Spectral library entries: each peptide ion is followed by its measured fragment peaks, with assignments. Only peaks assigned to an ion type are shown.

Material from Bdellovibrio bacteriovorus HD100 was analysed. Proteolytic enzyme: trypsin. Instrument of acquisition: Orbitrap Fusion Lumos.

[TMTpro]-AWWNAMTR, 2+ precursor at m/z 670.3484
259.139 : 37.1 y2-17
276.166 : 15.2 y2
305.213 : 31.1 cleaved tag
348.257 : 25.6 a1
372.166 : 32.2 int(WNA)
376.251 : 100.0 b1
390.180 : 19.6 y3-17
407.208 : 14.9 y3
461.217 : 10.9 y4-17
478.242 : 32.3 y4
487.206 : 12.9 int(WWN)
534.336 : 12.1 a2
558.243 : 20.0 int(WWNA)
562.330 : 81.9 b2
575.258 : 26.3 y5-17
592.286 : 36.5 y5
661.339 : 18.5 p-18^2
720.413 : 12.4 a3
748.408 : 54.4 b3
761.339 : 13.6 y6-17
778.364 : 46.5 y6
862.450 : 56.4 b4
905.495 : 10.2 a5
933.488 : 70.8 b5
947.419 : 16.2 y7-17
964.443 : 85.0 y7
1064.527 : 16.5 b6
How sure: 99%